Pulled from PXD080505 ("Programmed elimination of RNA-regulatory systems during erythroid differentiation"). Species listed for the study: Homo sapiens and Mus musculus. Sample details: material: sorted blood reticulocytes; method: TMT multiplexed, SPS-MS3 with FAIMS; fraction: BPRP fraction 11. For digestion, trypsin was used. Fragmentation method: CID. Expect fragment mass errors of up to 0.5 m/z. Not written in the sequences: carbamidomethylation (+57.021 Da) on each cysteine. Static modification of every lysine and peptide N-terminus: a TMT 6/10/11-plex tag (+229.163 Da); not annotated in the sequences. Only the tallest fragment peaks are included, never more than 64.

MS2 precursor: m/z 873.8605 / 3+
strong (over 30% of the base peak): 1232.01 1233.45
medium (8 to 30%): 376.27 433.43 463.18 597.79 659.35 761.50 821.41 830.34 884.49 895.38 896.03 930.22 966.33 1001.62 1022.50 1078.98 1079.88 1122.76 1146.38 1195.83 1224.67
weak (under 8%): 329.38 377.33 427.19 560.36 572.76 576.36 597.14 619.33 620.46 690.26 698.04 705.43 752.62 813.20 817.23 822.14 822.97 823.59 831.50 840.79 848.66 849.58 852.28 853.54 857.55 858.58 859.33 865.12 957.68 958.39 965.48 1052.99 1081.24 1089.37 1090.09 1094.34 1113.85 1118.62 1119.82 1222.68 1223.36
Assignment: VLSGEDKSNIKAAWGK (0.99)
Modifications: only the fixed ones
Molecular formula: C107[13C]16H203N25[15N]4O32
Explained intensity: 41%
Backbone bonds with an ion: 8 of 15
Precursor neutral mass: 2618.560 Da
What each peak is:
ion	m/z
y_1	376.27
y_2	433.43
y_3	619.33
y_5	761.50
y_6	1118.62
y_7	1232.01
y_10²⁺	896.03
y_10³⁺	597.79
y_15²⁺	1146.38
b_1	329.38
b_6	830.34
b_11²⁺	930.22
b_14²⁺	1094.34
b_15²⁺	1122.76
b_6 isotope	831.50